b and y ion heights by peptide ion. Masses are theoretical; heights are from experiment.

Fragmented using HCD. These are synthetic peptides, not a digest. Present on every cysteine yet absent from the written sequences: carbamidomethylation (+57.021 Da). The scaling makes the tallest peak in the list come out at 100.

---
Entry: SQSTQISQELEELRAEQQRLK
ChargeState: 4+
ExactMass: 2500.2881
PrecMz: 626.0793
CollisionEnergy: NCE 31
data:
  147.1128: 6  # y1
  216.0979: 100  # b2
  260.1969: 2  # y2
  303.1299: 13  # b3
  336.7112: 1  # y5++
  404.1776: 5  # b4
  467.2599: 3  # y11+++
  504.9546: 7  # y12+++
  514.8016: 6  # y8++
  532.2361: 20  # b5
  544.3566: 1  # y4
  547.9688: 2  # y13+++
  571.3436: 20  # y9++
  590.6550: 3  # y14+++
  619.6656: 10  # y15+++
  635.8649: 28  # y10++
  645.3203: 12  # b6
  657.3604: 4  # y16+++
  672.4152: 4  # y5
  700.0466: 4  # y17+++
  700.3862: 86  # y11++
  732.3522: 2  # b7
  733.7291: 4  # y18+++
  756.9283: 67  # y12++
  762.7398: 4  # y19+++
  821.4496: 71  # y13++
  860.4108: 2  # b8
  872.4948: 1  # y7
  885.4789: 39  # y14++
  928.9949: 86  # y15++
  985.5369: 35  # y16++
  989.4534: 2  # b9
  1049.5662: 8  # y17++

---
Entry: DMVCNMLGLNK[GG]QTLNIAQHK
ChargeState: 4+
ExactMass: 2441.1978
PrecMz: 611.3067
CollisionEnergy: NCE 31
data:
  147.1128: 12  # y1
  247.0747: 77  # b2
  284.1717: 21  # y2
  298.6794: 2  # y5++
  346.1431: 15  # b3
  355.7008: 6  # y6++
  412.2303: 12  # y3
  462.7667: 2  # y8++
  470.2600: 6  # y11+++
  483.2674: 45  # y4
  506.1738: 5  # b4
  507.9547: 4  # y12+++
  526.7960: 4  # y9++
  564.6566: 3  # y14+++
  596.3515: 17  # y5
  608.3367: 2  # y15+++
  620.2167: 9  # b5
  647.8649: 16  # y10++
  699.6946: 27  # y17+++
  704.8864: 33  # y11++
  710.3944: 53  # y6
  732.7174: 5  # y18+++
  751.2572: 16  # b6
  761.4285: 15  # y12++
  789.9391: 100  # y13++
  823.4785: 24  # y7
  846.4812: 58  # y14++
  912.0015: 26  # y15++
  924.5261: 26  # y8
  969.0229: 31  # y16++
  1049.0382: 5  # y17++
  1052.5847: 14  # y9
  1294.7227: 3  # y10

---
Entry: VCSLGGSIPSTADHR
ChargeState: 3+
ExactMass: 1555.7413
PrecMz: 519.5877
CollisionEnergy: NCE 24
data:
  175.1190: 7  # y1
  260.1064: 34  # b2
  312.1779: 17  # y2
  347.1384: 7  # b3
  392.1908: 95  # y7++
  448.7329: 3  # y8++
  460.2224: 3  # b4
  492.2489: 1  # y9++
  498.2419: 5  # y4
  520.7596: 4  # y10++
  549.2703: 25  # y11++
  574.2654: 3  # b6
  599.2896: 10  # y5
  605.8124: 13  # y12++
  649.3284: 69  # y13++
  661.2974: 14  # b7
  686.3217: 12  # y6
  729.3437: 18  # y14++
  774.3815: 5  # b8
  783.3744: 100  # y7
  1097.5334: 4  # y11

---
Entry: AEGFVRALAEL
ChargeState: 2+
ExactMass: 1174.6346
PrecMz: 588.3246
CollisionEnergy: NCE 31
data:
  132.1019: 28  # y1
  201.0870: 60  # b2
  258.1085: 13  # b3
  261.1445: 5  # y2
  332.1816: 3  # y3
  366.1954: 3  # b7++
  405.1768: 4  # b4
  422.7374: 3  # b8++
  458.2560: 3  # b9++
  522.7773: 2  # b10++
  660.3464: 7  # b6
  672.4039: 16  # y6
  731.3835: 10  # b7
  771.4723: 27  # y7
  844.4676: 64  # b8
  915.5047: 61  # b9
  918.5407: 10  # y8
  975.5622: 100  # y9
  1044.5472: 45  # b10
  1104.6047: 3  # y10

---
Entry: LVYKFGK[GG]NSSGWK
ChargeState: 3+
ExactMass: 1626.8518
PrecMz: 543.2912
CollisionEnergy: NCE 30
data:
  147.1128: 7  # y1
  213.1598: 14  # b2
  333.1921: 2  # y2
  390.2136: 2  # y3
  477.2456: 3  # y4
  562.7778: 4  # y9++
  564.2776: 5  # y5
  626.8253: 20  # y10++
  678.3206: 7  # y6
  708.3569: 100  # y11++
  757.8912: 26  # y12++
  920.4584: 2  # y7
  977.4799: 11  # y8
  1124.5483: 20  # y9
  1252.6433: 1  # y10